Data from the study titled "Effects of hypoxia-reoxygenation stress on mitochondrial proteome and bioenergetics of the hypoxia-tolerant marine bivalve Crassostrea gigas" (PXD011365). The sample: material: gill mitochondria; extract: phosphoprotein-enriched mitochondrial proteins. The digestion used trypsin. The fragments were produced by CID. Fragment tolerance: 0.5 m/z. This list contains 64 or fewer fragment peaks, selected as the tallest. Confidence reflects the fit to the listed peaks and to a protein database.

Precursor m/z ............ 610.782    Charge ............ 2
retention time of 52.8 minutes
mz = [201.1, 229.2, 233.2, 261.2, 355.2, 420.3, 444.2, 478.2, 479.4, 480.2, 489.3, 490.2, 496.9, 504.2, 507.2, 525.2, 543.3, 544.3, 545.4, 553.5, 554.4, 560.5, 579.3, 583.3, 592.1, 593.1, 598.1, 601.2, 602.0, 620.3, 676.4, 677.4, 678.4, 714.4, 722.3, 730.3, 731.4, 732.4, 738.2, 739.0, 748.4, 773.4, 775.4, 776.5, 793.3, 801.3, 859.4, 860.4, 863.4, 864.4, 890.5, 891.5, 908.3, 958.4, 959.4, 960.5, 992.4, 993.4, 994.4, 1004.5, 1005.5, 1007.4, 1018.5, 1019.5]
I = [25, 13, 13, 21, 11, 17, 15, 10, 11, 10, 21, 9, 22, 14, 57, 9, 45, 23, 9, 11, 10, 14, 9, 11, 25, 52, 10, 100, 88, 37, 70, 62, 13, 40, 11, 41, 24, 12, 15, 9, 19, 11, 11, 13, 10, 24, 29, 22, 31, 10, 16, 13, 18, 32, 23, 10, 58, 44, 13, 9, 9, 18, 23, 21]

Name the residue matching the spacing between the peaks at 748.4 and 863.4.
A difference of 115.0 is observed; it matches aspartate (D), residue mass 115.0.

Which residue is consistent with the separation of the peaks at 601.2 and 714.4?
Peak-to-peak difference 113.2; matches leucine or isoleucine (L/I), residue mass 113.1.

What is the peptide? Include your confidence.
DIEDGAISSEGK
Confidence: 0.90

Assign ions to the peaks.
201.1 a2
229.2 b2
420.3 y4
489.3 y5-H2O
496.9 y10²⁺
507.2 y5
583.3 b6-H2O
601.2 b6
620.3 y6
714.4 b7
748.4 y8
773.4 a8
801.3 b8
863.4 y9
864.4 y9+i
992.4 y10
993.4 y10+i

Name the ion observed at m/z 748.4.
That peak, m/z 748.4, is y8: the last 8 residues (GAISSEGK), charge 1+.

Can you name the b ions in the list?
b2, b6, b7 and b8.